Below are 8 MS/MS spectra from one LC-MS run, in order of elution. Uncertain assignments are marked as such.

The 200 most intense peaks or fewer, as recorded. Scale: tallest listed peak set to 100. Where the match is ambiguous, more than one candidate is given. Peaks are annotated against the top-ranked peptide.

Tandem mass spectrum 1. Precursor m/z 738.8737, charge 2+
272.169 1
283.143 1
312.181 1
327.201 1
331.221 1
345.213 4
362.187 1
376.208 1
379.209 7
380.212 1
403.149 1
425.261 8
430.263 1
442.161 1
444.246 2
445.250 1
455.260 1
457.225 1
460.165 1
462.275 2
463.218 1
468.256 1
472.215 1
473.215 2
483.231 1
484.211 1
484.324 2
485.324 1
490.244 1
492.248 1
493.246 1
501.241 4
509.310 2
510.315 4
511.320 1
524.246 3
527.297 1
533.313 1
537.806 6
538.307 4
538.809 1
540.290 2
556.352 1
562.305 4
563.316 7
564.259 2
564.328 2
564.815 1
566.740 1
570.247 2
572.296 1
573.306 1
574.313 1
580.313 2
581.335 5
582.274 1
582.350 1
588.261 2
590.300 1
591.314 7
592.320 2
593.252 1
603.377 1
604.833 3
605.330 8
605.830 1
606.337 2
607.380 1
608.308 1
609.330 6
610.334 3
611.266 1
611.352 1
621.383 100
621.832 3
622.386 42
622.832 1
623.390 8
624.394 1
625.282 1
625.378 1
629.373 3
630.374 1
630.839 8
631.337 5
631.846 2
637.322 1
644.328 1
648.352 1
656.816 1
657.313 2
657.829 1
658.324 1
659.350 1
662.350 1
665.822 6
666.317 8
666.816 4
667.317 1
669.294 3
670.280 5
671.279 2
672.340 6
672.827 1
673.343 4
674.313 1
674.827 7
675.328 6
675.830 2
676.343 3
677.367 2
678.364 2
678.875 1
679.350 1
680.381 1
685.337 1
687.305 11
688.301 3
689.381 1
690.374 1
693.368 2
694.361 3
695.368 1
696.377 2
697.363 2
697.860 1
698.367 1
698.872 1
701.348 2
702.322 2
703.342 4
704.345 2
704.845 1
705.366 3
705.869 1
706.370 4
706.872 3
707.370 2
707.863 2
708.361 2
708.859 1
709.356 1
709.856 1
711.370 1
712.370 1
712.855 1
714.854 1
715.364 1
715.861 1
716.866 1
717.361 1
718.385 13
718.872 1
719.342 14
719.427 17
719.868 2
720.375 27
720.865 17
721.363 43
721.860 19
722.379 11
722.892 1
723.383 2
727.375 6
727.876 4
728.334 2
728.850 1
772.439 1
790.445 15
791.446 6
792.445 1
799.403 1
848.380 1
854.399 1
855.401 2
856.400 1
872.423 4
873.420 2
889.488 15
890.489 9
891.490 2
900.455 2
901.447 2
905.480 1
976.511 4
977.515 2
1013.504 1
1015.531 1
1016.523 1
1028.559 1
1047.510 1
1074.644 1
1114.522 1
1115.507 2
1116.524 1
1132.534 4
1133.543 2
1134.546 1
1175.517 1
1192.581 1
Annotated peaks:
ion	m/z
y(3) +PTK	345.213
y(5) +PY	605.330
y(7) +GK	790.445
y(8) +D	905.480
y(9) +A	976.511
y(11) +TD	1192.581
b(4)	501.241
b(6) +AD	687.305
b(8) +GK	872.423
b(10) +PY	1132.534
b(12)^2 +PT	665.822
y(3)-18	327.201
y(7)-18	772.439
b(4)-18	483.231
b(4)-17	484.211
b(6)-18	669.294
b(6)-17	670.280
b(8)-17	855.401
b(10)-18	1114.522
b(10)-17	1115.507
b(12)-18^2	656.816
b(12)-17^2	657.313
y(5) M+1	606.337
b(6)-17 M+1	671.279
y(7) M+1	791.446
y(7) M+2	792.445
b(8)-17 M+1	856.400
b(8) M+1	873.420
y(9) M+1	977.515
b(10) M+1	1133.543
b(10) M+2	1134.546
Rank 1: QRTDADGKPYPTK - moderate

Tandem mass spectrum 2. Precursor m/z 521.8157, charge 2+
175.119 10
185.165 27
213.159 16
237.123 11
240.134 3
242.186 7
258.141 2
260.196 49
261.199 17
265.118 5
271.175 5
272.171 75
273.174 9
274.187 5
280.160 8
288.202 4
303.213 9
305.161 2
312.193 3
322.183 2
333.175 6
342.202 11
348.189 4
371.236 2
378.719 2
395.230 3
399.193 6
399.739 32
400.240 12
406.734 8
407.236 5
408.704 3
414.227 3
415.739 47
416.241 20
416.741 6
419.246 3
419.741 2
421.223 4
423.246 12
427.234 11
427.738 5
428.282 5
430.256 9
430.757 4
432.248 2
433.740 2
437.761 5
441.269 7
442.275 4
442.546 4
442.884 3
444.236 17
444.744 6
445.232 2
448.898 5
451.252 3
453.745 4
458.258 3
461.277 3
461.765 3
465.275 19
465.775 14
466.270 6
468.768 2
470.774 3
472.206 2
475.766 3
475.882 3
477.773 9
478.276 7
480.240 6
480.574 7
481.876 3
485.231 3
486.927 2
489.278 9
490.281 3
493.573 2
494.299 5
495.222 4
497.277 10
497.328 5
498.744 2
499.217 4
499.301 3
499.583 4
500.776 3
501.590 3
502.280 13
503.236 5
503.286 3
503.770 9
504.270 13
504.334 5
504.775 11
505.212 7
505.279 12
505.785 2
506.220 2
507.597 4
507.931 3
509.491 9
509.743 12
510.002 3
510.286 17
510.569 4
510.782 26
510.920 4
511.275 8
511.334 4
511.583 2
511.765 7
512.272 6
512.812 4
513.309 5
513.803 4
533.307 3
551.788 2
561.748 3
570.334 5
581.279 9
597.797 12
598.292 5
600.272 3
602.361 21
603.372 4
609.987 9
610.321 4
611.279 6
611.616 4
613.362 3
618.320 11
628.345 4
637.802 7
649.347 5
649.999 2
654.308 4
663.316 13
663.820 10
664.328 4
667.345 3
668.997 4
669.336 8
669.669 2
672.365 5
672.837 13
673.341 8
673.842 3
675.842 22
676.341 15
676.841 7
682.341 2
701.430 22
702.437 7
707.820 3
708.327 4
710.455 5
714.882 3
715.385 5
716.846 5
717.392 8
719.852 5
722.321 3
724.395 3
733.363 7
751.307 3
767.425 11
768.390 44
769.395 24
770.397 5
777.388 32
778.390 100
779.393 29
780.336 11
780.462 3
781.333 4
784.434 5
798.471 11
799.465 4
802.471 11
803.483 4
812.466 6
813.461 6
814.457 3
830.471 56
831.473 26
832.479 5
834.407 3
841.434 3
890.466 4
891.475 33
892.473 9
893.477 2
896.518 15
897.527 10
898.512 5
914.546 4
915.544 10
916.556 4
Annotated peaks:
ion	m/z
y(3) +GEK	333.175
y(4) +R	489.278
y(5) +I	602.361
y(6) +V	701.430
y(7) +E	830.471
y(7)^2	415.739
y(8)^2 +V	465.275
b(2) +LV	213.159
b(3) +E	342.202
b(4) +V	441.269
b(6) +IR	710.455
b(8) +GE	896.518
y(2)-18	258.141
y(7)-18	812.466
y(7)-18^2	406.734
a(2)	185.165
p-18^2	512.812
y(7)-18^2 M+1	407.236
y(7)^2 M+1	416.241
y(7)^2 M+2	416.741
y(8)^2 M+1	465.775
y(4) M+1	490.281
p-18^2 M+1	513.309
y(6) M+1	702.437
y(7) M+1	831.473
y(7) M+2	832.479
b(8) M+1	897.527
Rank 1: LVEVIRGEK - very high
Formula: C46H83N13O14; Calculated mass: 1041.6182 Da; Share of listed intensity explained: 22%

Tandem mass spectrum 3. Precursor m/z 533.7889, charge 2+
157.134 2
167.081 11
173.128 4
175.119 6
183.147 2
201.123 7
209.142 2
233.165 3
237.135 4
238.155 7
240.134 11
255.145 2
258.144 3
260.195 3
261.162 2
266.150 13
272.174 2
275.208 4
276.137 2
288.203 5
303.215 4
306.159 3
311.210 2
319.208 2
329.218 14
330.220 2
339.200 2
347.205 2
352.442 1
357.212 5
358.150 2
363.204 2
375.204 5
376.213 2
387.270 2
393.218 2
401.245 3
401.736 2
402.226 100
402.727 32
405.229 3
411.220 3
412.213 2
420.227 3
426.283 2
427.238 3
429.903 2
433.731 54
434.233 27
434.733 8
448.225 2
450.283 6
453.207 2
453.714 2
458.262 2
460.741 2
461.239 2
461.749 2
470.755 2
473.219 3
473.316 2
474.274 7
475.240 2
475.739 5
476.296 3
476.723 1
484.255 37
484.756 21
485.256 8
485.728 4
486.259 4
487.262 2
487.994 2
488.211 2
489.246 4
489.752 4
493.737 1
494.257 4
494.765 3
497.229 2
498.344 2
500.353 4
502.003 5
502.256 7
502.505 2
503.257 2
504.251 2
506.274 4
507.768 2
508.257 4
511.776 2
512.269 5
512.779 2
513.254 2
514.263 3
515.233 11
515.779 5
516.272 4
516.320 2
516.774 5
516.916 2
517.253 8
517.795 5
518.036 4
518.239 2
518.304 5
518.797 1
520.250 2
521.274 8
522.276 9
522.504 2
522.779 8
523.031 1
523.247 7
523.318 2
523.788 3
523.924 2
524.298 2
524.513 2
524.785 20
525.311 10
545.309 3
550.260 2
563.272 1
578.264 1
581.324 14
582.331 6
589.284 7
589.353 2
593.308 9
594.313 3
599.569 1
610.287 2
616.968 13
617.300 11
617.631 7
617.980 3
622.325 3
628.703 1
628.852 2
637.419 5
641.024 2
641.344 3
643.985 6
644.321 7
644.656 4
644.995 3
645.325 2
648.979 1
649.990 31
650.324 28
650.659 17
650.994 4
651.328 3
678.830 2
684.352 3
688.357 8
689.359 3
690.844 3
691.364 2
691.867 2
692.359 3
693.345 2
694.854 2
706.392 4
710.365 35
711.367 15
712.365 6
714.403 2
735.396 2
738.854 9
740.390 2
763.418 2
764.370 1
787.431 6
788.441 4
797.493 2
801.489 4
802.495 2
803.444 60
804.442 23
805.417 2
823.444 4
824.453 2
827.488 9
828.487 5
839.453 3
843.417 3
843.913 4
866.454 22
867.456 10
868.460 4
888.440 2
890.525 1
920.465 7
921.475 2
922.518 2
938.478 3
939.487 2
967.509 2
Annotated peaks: nothing assigned
Rank 1: unassigned

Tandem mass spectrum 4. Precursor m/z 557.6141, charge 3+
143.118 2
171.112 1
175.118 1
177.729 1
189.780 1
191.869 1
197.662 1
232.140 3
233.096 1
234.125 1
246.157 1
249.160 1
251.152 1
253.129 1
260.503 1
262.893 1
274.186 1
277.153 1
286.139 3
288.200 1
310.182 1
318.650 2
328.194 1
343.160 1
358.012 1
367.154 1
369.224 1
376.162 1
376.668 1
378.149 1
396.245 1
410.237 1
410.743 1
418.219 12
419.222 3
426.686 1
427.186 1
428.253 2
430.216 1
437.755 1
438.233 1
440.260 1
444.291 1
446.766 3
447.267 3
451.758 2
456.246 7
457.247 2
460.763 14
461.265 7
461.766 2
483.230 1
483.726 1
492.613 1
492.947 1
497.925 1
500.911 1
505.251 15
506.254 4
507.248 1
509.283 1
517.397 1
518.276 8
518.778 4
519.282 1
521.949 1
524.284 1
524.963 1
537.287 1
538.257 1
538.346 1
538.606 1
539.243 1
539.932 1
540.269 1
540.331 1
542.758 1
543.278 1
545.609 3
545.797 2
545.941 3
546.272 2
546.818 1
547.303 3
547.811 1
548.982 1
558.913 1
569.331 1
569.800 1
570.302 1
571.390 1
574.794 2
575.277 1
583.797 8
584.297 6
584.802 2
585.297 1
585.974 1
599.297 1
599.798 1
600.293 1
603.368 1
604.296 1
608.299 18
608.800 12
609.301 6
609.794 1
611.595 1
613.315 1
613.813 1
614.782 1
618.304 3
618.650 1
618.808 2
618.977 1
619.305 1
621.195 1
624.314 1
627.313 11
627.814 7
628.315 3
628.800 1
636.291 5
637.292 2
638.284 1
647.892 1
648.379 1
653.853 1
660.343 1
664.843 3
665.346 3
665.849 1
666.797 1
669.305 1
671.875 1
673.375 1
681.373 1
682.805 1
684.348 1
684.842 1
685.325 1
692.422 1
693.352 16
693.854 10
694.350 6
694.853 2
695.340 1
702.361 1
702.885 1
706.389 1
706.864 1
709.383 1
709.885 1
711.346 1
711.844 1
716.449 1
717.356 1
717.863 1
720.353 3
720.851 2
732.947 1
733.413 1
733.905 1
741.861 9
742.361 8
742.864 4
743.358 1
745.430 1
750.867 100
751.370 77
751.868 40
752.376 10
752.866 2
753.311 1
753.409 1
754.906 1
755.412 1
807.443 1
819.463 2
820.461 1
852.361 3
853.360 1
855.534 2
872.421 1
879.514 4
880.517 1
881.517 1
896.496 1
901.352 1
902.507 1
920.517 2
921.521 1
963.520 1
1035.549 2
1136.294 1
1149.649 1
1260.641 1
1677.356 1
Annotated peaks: nothing assigned
Rank 1: no confident match

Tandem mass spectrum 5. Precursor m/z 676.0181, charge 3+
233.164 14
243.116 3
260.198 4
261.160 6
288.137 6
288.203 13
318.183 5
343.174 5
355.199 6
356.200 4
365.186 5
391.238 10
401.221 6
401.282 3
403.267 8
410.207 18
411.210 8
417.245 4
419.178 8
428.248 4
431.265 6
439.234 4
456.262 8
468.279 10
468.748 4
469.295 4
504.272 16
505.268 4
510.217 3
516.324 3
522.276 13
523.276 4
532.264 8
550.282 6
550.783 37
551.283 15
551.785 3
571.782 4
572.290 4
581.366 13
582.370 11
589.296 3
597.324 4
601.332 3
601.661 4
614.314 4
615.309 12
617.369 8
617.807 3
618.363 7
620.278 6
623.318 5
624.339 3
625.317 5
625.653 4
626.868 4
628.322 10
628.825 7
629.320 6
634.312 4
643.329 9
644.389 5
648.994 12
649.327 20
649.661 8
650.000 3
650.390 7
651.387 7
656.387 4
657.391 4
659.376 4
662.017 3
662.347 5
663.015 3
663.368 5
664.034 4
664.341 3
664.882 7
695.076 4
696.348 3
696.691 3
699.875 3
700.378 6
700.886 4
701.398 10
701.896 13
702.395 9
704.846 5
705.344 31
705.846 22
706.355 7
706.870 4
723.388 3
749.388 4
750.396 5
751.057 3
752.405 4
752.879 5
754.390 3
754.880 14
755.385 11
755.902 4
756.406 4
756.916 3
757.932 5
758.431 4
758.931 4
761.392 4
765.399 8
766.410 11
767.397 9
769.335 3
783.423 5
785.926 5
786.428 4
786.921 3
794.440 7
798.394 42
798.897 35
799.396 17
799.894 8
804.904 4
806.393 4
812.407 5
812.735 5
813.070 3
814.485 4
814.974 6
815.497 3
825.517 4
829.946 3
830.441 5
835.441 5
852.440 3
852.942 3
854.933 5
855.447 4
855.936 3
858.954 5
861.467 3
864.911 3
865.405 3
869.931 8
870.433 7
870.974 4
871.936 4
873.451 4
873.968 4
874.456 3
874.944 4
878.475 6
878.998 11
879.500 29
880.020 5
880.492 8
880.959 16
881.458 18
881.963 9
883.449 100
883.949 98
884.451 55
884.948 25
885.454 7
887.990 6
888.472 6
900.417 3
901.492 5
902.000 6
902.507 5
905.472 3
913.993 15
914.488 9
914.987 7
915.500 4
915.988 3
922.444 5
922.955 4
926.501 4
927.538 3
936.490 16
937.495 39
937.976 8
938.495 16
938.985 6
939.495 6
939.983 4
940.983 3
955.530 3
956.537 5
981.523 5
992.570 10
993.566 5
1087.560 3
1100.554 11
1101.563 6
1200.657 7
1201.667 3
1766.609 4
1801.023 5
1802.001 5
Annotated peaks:
ion	m/z
y(2) +LR	288.203
y(5) +PDD	615.309
y(12)^2	705.344
y(13)^2 +V	754.880
y(14)^2 +S	798.394
y(15)^2 +L	854.933
y(16)^2 +G	883.449
b(2) +FL	261.160
b(3) +G	318.183
b(4) +L	431.265
b(6) +SV	617.369
b(15)^2	812.407
b(16)^2 +D	869.931
y(12)-18^2	696.348
y(16)-17^2	874.944
a(2)	233.164
a(4)	403.267
y(12)^2 M+1	705.846
y(13)^2 M+1	755.385
y(14)^2 M+1	798.897
y(14)^2 M+2	799.396
y(14)^2 M+3	799.894
b(16)^2 M+1	870.433
y(16)^2 M+1	883.949
y(16)^2 M+2	884.451
y(16)^2 M+3	884.948
Rank 1: FLGLSVGLIQHDMPDDLR - high
Formula: C90H144N24O27S; Calculated mass: 2025.0353 Da; Share of listed intensity explained: 34%

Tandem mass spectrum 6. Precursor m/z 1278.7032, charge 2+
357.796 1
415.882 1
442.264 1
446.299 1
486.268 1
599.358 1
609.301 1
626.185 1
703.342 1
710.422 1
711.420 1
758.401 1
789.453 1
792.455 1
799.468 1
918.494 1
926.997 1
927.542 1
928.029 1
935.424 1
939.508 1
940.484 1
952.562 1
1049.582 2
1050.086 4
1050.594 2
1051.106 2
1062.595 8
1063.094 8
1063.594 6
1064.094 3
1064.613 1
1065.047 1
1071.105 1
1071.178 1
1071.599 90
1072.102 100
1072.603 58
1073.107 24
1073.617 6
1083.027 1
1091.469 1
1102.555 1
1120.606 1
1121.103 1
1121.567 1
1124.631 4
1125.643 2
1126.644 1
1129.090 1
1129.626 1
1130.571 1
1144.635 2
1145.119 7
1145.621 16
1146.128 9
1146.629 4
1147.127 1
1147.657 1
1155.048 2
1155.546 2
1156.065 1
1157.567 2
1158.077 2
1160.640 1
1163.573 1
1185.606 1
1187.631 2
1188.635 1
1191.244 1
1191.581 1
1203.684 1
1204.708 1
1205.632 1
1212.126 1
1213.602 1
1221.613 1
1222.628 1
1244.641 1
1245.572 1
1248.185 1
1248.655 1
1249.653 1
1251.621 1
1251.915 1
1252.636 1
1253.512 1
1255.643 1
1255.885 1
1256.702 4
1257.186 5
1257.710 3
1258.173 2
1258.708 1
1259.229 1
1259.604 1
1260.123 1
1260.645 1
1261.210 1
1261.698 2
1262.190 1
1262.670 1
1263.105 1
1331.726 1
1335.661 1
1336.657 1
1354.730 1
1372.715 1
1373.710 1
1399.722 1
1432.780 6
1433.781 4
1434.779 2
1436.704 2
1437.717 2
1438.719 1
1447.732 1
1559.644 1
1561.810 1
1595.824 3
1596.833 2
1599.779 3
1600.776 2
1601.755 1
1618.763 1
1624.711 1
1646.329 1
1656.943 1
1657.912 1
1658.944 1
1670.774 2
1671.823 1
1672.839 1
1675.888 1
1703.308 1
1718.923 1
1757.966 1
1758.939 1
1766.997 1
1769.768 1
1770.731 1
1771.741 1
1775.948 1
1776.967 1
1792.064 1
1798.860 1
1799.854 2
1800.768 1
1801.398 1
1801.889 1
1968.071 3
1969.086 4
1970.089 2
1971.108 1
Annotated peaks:
ion	m/z
y(4)	486.268
y(5) +L	599.358
y(7) +TV	799.468
y(11)	1203.684
y(12) +Q	1331.726
y(13) +T	1432.780
y(14) +E	1561.810
y(16) +TL	1775.948
y(19)^2 +PIR	1071.599
b(10)	1124.631
y(10)-17	1129.626
y(16)-17	1758.939
y(19)-18^2	1062.595
y(20)-17^2	1120.606
internal PIRTLE	710.422
internal PIRTLE M+1	711.420
y(19)-18^2 M+1	1063.094
y(19)-18^2 M+2	1063.594
y(19)-18^2 M+3	1064.094
y(19)^2 M+1	1072.102
y(19)^2 M+2	1072.603
y(19)^2 M+3	1073.107
y(20)-17^2 M+1	1121.103
b(10) M+1	1125.643
b(10) M+2	1126.644
y(13) M+1	1433.781
y(13) M+2	1434.779
Rank 1: SVLDPIRTLETQGFTVTVLPVDR - high
Formula: C114H190N30O36; Calculated mass: 2555.3959 Da; Share of listed intensity explained: 64%

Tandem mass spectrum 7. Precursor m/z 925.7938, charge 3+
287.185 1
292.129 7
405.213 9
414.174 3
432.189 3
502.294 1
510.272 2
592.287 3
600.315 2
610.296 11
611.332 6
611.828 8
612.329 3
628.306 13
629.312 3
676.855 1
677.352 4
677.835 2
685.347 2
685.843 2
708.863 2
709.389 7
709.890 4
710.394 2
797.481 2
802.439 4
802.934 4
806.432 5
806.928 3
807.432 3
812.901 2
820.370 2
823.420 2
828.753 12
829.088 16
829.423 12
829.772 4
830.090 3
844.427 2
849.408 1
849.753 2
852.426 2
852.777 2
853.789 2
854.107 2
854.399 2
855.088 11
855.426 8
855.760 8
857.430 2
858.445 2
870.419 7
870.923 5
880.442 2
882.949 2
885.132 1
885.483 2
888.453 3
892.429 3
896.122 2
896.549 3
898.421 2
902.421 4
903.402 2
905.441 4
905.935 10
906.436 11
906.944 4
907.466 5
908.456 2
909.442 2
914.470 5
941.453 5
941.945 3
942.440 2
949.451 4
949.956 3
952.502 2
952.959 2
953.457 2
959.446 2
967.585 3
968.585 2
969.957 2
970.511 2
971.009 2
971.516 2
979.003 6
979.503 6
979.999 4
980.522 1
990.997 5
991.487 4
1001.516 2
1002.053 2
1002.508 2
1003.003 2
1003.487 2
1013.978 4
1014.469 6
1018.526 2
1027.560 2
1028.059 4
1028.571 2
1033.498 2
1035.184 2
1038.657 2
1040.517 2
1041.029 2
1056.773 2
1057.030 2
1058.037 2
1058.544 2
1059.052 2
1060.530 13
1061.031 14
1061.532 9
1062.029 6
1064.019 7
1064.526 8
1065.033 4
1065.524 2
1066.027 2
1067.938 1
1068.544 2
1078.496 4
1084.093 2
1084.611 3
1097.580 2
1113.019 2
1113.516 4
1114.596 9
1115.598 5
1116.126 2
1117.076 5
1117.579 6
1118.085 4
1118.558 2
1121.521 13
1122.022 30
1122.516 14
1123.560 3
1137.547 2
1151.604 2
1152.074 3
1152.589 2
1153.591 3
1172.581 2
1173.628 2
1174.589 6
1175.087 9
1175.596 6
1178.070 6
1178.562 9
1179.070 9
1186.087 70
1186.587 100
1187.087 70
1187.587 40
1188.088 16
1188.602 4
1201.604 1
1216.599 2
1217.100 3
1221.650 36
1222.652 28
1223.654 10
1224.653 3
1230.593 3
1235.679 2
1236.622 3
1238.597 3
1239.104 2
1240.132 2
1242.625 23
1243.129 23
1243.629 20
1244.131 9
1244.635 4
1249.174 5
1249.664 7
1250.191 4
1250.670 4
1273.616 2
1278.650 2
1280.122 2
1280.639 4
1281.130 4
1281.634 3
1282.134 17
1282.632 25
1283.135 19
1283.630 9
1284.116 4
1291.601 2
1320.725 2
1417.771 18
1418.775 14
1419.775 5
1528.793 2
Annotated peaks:
ion	m/z
y(10)	1172.581
y(17)^2	902.421
y(20)^2 +PLL	1064.019
y(21)^2 +F	1137.547
y(22)^2 +P	1186.087
y(23)^2 +L	1242.625
y(23)^3	828.753
b(2) +YQ	292.129
b(3) +L	405.213
y(12)-18^2	677.835
internal SLCQ	432.189
y(23)^3 M+1	829.088
y(23)^3 M+2	829.423
y(20)^2 M+1	1064.526
y(20)^2 M+2	1065.033
y(22)^2 M+1	1186.587
y(22)^2 M+2	1187.087
y(22)^2 M+3	1187.587
y(23)^2 M+1	1243.129
y(23)^2 M+2	1243.629
y(23)^2 M+3	1244.131
Rank 1: YQLPFPLLSDGDGSLCQAYGVFKEK - moderate

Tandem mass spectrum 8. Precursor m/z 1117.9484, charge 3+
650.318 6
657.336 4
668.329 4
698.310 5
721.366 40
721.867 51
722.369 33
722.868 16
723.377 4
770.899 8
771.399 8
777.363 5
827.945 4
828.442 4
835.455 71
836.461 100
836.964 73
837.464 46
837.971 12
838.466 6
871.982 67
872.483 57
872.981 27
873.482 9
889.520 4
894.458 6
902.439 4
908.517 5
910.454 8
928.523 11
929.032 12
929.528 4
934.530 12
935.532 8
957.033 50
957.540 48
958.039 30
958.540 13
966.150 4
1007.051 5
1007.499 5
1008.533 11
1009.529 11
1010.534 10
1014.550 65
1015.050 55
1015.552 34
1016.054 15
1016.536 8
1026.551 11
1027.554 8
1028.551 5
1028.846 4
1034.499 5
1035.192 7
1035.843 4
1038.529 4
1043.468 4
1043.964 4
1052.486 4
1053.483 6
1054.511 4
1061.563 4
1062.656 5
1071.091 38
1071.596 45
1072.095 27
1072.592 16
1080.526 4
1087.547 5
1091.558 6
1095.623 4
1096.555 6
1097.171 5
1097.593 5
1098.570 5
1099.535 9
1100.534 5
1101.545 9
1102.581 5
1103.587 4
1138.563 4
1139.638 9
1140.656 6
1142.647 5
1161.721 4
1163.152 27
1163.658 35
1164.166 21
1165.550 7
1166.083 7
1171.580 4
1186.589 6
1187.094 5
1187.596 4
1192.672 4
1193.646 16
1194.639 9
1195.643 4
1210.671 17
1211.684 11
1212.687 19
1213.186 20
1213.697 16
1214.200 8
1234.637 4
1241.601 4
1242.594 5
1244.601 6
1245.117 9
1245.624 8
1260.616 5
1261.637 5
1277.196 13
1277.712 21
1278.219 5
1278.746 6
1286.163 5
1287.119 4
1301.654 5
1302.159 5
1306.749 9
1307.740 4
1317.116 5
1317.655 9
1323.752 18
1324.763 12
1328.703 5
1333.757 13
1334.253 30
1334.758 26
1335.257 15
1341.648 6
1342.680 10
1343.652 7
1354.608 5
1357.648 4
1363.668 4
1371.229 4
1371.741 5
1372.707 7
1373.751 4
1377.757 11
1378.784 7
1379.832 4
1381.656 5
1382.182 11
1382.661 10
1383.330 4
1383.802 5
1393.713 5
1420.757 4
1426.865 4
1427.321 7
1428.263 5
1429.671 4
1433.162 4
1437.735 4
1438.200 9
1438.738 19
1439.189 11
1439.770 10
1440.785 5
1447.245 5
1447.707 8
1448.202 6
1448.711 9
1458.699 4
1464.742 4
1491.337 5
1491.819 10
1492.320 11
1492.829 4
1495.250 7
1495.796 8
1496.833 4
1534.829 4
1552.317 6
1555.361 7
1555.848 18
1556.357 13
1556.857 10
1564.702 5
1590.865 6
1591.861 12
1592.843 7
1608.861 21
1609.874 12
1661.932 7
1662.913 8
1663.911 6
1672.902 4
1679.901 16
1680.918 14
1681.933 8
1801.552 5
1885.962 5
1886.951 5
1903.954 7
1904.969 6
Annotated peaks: nothing assigned
Rank 1: no confident match

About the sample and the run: Conditions of this sample: organism: acid mine drainage microbial community; material: biofilm; time: time point 0; setting: laboratory bioreactor, 40 °C, aerobic. Proteins were digested with trypsin. Acquisition details: instrument LTQ Orbitrap Velos, fragmentation CID.